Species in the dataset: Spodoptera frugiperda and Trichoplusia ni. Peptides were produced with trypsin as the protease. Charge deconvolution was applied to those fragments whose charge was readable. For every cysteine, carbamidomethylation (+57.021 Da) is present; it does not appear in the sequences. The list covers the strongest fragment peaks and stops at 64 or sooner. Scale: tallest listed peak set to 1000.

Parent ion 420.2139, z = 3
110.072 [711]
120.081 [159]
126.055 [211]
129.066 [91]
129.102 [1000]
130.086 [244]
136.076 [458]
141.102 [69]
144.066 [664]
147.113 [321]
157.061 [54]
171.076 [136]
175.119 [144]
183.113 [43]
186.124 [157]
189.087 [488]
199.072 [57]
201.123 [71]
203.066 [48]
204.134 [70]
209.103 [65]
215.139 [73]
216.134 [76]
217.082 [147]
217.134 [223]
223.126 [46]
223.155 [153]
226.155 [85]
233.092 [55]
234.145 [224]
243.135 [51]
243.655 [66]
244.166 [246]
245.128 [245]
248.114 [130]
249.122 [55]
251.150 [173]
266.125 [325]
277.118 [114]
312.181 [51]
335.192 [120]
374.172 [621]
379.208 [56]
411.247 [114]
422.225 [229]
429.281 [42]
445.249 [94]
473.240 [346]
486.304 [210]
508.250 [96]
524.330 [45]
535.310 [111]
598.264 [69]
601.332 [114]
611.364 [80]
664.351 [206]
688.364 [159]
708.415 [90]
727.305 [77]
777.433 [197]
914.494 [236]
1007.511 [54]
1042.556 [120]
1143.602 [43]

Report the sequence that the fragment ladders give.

At charge 3+, a precursor m/z of 420.2139 gives a neutral mass of 1257.620 Da.

The y series goes from the C-terminus, and its starting value is water plus a proton (19.018):
y1 147.113: +128.095 = K
y2 234.145: +87.032 = S
y3 335.192: +101.047 = T
y4 422.225: +87.033 = S
y5 535.310: +113.085 = L/I
y6 664.351: +129.041 = E
y7 777.433: +113.082 = L/I
y8 914.494: +137.061 = H
y ion 1042.556: +128.062 = a gap consistent with Q, or A + G
y ion 1143.602: +101.046 = T
From the final y ion to the whole peptide (MH+): 115.03 = D

Reading, N- to C-terminus: DT[128.062]HLELSTSK (unresolved stretches are given as masses). Mass does not tell L from I, so L stands for either.

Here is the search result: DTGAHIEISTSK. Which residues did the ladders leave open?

- GA: calculated 128.059, observed 128.062
The peptide's calculated mass is 1257.620 Da.

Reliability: 0.99
Labelled peaks:
y1	147.113
y2	234.145
y3	335.192
y4	422.225
y5	535.310
y6	664.351
y7	777.433
y8	914.494
y10	1042.556
y11	1143.602
b2	217.082
y1-18	129.102
y1-17	130.086
y2-18	216.134
b2-18	199.072
a2	189.087
internal GAH	266.125
internal GAHI	379.208
H immonium	110.072